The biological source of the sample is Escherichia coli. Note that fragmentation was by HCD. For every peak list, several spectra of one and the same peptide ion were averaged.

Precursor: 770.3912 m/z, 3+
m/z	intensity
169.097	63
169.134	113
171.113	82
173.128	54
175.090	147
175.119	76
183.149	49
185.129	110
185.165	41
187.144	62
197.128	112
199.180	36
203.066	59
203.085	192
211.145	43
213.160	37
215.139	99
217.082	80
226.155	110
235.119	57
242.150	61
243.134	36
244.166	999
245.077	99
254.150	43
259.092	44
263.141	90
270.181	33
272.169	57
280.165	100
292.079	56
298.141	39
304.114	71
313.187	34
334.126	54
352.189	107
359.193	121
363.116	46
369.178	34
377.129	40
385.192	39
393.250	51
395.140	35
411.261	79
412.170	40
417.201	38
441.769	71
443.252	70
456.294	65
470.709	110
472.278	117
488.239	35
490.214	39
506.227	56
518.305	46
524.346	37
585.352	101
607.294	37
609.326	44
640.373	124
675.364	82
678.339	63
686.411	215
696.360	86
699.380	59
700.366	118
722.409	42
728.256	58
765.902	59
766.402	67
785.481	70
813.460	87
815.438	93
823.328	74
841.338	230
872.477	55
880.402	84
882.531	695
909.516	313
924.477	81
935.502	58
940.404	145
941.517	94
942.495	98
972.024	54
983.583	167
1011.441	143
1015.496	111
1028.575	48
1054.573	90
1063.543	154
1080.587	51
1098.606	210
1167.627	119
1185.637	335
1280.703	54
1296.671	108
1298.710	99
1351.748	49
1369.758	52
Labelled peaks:
169.134	PV-CO internal
171.113	VA internal
175.090	a2
185.129	AL internal
185.165	LV-CO internal
187.144	TI-CO internal
197.128	PV internal
203.066	SD internal
203.085	b2
213.160	LV internal
215.139	TI internal
217.082	DT internal
226.155	y2-H2O
244.166	y2
292.079	MC[+57.0215] internal
304.114	SDT internal
334.126	b3
359.193	y3
363.116	AMC[+57.0215] internal
377.129	C[+57.0215]FS-H2O internal
395.140	C[+57.0215]FS internal
411.261	PVTI internal
417.201	LSDT internal
441.769	y8++
443.252	TILD internal
472.278	y4
524.346	PVTIL internal
686.411	y6
728.256	b6
785.481	y7
823.328	b7-H2O
841.338	b7
882.531	y8
940.404	b8
983.583	y9
1011.441	b9
1080.587	y10-H2O
1098.606	y10
1167.627	y11-H2O
1185.637	y11
1280.703	y12-H2O
1298.710	y12
1351.748	y13-H2O
1369.758	y13
Likeliest peptide: MAMC[+57.0215]FSLVALSDTPVTILDPK 99%
Chemical formula: C102H169N23O31S3; Calculated monoisotopic mass: 2308.1517 Da